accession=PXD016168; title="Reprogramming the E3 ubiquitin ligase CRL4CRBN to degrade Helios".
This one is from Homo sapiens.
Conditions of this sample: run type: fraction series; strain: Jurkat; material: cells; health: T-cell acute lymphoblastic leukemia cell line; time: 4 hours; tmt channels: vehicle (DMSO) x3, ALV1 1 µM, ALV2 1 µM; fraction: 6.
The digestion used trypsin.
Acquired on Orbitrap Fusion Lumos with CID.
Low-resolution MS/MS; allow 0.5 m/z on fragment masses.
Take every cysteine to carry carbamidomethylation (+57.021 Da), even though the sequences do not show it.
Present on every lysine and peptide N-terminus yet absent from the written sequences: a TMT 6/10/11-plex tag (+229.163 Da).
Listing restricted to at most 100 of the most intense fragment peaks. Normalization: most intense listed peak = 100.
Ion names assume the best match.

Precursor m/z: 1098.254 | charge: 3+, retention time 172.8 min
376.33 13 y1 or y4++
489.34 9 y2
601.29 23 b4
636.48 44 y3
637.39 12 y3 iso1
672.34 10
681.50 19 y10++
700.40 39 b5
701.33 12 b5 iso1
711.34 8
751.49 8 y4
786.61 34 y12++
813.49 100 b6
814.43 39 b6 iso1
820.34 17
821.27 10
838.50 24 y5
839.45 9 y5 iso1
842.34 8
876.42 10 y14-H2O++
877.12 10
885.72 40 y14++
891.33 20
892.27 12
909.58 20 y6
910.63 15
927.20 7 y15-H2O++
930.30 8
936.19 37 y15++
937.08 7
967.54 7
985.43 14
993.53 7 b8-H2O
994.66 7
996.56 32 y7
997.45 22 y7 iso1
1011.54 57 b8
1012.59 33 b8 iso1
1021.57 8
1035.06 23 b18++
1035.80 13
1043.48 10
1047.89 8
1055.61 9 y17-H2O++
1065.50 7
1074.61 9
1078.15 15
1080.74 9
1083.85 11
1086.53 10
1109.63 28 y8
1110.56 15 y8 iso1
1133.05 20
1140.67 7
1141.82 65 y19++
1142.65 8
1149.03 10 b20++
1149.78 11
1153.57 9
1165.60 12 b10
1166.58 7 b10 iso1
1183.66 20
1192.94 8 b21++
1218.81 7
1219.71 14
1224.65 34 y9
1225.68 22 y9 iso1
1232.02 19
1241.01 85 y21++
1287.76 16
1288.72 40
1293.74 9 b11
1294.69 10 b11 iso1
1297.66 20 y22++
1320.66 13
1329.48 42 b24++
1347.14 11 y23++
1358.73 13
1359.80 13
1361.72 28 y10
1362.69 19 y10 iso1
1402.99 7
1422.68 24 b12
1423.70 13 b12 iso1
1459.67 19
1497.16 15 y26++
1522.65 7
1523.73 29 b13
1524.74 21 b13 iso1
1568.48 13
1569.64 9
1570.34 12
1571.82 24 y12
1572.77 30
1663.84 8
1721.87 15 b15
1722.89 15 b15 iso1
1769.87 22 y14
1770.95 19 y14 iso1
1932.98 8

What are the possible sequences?
ANGEVLPTPGQETPTPIHDLSASDFLK - 0.99

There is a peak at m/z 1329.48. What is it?
Peak at m/z 1329.48, assigned b24++: the first 24 residues (ANGEVLPTPGQETPTPIHDLSASD), charge 2+.

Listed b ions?
b4, b5, b6, b8, b10, b11, b12, b13, b15, b18, b20, b21 and b24.